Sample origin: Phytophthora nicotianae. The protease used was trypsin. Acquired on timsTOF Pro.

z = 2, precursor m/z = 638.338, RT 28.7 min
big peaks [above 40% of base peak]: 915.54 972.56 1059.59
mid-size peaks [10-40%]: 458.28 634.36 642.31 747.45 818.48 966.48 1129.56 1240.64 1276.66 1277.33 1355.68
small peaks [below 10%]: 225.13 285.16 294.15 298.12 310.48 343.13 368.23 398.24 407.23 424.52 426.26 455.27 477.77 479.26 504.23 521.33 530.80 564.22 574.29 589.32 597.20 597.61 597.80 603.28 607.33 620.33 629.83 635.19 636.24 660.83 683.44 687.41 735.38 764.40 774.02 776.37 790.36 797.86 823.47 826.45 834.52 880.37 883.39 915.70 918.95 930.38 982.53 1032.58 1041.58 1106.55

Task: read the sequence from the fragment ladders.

A precursor at m/z 638.338 with charge 2+ means a neutral mass of 1274.661 Da.

y series from the C-terminal end, starting value H2O + H+ (19.018):
y2 294.15: +275.13 = a gap that fits F + Q, or K + M(+15.99) (order open)
y3 407.23: +113.08 = L/I
y5 634.36: +227.13 = a gap that fits A + R, or L/I + N, or Q + V (order open)
y6 747.45: +113.09 = L/I
y7 818.48: +71.03 = A
y8 915.54: +97.06 = P
y9 972.56: +57.02 = G
y10 1059.59: +87.03 = S
What is left from the last y ion to MH+: 216.08 = a gap that fits D + T, or E + S (order open)

Beginning at a proton (1.007), read the b ions from the N-terminus:
b ion 642.31: +641.30 = a gap that this step does not resolve
b ion 982.53: +340.22 = a gap that this step does not resolve
b ion 1129.56: +147.03 = M(+15.99)
How far from the last b ion to MH+ minus water? 128.10 = K

The steps fix [216.08]SGPAL[227.13]LM(ox)K, where a mass stands for residues that they leave open. L = Leu or Ile.

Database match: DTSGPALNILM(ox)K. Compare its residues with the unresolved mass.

216.08: DT, 216.075 by calculation
227.13: NI, 227.127 by calculation
Whole peptide: calculated 1274.654 Da, measured 1274.661.

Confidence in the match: 0.99
Peak labels: 294.15 -> y2 | 343.13 -> b4-H2O | 407.23 -> y3 | 458.28 -> y8^2+ | 629.83 -> prec-NH3^2+ | 634.36 -> y5 | 642.31 -> b7 | 747.45 -> y6 | 818.48 -> y7 | 915.54 -> y8 | 972.56 -> y9 | 982.53 -> b10 | 1041.58 -> y10-H2O | 1059.59 -> y10 | 1129.56 -> b11